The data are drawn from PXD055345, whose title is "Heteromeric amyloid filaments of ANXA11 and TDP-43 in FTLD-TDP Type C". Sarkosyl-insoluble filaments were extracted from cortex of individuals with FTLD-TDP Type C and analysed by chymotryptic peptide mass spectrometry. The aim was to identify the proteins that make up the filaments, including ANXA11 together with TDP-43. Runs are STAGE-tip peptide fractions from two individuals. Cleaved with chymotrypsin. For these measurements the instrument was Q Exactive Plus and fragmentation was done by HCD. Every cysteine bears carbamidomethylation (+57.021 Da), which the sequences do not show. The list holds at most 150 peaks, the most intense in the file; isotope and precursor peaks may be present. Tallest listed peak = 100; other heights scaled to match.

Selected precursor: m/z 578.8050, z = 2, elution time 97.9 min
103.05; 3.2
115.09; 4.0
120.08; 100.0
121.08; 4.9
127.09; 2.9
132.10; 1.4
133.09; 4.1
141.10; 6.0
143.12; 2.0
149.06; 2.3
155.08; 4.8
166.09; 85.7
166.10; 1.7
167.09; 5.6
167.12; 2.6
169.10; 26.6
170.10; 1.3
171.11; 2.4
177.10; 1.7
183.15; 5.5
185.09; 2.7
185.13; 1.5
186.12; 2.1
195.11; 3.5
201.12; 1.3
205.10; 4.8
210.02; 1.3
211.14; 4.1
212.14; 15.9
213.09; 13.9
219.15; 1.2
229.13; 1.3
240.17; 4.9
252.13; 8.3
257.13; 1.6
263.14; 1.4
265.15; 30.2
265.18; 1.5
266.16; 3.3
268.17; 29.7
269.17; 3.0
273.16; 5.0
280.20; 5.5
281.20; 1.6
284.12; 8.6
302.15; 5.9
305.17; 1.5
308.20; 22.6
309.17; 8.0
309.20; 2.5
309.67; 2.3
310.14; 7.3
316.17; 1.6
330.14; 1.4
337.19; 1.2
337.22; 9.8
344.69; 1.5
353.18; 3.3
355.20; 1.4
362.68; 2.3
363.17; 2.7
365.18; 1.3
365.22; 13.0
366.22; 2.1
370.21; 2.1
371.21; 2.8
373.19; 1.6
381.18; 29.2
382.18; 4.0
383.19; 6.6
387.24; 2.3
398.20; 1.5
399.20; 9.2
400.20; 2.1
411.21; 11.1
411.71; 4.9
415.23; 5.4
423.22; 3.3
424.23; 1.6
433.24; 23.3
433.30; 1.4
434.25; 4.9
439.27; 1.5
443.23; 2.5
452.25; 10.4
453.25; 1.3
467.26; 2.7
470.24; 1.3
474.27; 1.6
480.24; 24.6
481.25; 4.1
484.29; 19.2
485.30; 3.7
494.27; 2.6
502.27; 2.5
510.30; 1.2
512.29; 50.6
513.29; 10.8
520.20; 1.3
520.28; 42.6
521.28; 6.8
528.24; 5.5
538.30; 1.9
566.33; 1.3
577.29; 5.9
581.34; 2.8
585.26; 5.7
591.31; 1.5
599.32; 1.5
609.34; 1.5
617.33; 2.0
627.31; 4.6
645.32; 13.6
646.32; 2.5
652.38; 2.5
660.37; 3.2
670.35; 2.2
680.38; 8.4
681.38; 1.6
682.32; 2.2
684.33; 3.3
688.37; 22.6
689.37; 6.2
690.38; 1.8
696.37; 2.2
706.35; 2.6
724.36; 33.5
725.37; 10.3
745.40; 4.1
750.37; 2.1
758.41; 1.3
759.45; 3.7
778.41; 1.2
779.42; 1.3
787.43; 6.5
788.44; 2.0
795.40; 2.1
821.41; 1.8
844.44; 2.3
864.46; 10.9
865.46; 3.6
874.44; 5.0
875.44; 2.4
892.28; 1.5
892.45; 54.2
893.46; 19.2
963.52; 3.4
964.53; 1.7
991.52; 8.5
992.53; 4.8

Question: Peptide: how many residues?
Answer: Residue count: 11.

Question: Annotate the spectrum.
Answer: 166.09 y1 +F, 265.15 y2 +V, 433.24 y4 +PA, 645.32 y6 +PD, 758.41 y7 +L, 205.10 b2 +FG, 302.15 b3 +P, 399.20 b4 +P, 512.29 b5 +L, 609.34 b6 +P, 724.36 b7 +D, 821.41 b8 +P, 892.45 b9 +A, 991.52 b10 +V, 415.23 y4-H2O, 627.31 y6-H2O, 494.27 b5-H2O, 706.35 b7-H2O, 874.44 b9-H2O, 177.10 a2, 484.29 a5, 581.34 a6, 696.37 a7, 864.46 a9, 127.09 int. GP-CO, 141.10 int. PA-CO, 143.12 int. AV-CO, 155.08 int. GP, 167.12 int. PP-CO, 169.10 int. PA, 171.11 int. AV, 183.15 int. PL-CO, 185.09 int. PD-CO, 195.11 int. PP, 211.14 int. PL, 213.09 int. PD, 252.13 int. GPP, 268.17 int. PAV, 284.12 int. DPA, 308.20 int. PPL, 310.14 int. PDP, 365.22 int. GPPL, 381.18 int. PDPA, 383.19 int. DPAV, 423.22 int. PLPD, 480.24 int. PDPAV, 520.28 int. PPLPD, 591.31 int. PLPDPA, 617.33 int. PPLPDP, 120.08 imm. F, 121.08 imm. F iso1, 167.09 y1 iso1, 170.10 int. PA iso1, 266.16 y2 iso1, 269.17 int. PAV iso1, 309.20 int. PPL iso1, 366.22 int. GPPL iso1, 382.18 int. PDPA iso1, 400.20 b4 iso1, 424.23 int. PLPD iso1, 434.25 y4 iso1, 481.25 int. PDPAV iso1, 485.30 a5 iso1, 513.29 b5 iso1, 521.28 int. PPLPD iso1, 646.32 y6 iso1, 725.37 b7 iso1, 865.46 a9 iso1, 875.44 b9-H2O iso1, 893.46 b9 iso1, 992.53 b10 iso1

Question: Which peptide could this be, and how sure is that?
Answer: FGPPLPDPAVF
Confidence: very high, 99%
Runners-up: -

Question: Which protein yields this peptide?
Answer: Rap1 GTPase-activating protein 1 (RAP1GAP, P47736), residues 345 to 355.